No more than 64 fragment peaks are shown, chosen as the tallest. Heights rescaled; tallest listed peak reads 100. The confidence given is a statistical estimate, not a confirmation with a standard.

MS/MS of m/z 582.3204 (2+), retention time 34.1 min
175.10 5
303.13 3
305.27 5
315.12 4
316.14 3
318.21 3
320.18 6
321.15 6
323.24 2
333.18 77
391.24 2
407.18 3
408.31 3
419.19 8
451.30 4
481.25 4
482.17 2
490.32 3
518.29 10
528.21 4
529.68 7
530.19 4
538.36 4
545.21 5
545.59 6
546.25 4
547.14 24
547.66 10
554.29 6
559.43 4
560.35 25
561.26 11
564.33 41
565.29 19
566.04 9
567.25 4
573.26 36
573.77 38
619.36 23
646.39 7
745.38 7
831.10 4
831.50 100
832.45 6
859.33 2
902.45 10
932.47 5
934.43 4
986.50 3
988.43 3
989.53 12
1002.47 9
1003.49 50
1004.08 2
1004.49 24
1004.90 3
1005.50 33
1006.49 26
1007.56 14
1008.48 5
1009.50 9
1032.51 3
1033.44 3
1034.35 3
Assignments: 175.10 y1, 333.18 y3, 545.21 y5, 646.39 y6, 745.38 y7, 419.19 b1, 518.29 b2, 619.36 b3, 831.50 b5, 902.45 b6, 989.53 b7, 528.21 y5-NH3, 391.24 a1, 490.32 a2, 573.77 prec-H2O^2, 832.45 b5 iso1
Call: (tmtpro)-NVTPDASR [0.99]
Modified residues: a TMTpro tag on the N-terminus
Calculated mass: 1162.6267 Da
Explained intensity: 40%
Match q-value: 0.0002
Source protein: Uncharacterized protein (KY5_2769c, A0A291Q8H1)
Protein's organism: Streptomyces formicae
Measured neutral mass: 1162.626 Da
Residues the ladder does not order: P4-D5

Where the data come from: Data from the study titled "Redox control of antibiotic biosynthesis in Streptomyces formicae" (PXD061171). Sample source (organism): Streptomyces formicae. The protease used was trypsin. MS2 spectra: CID, acquired on Orbitrap Eclipse. Fragment tolerance: 0.5 m/z.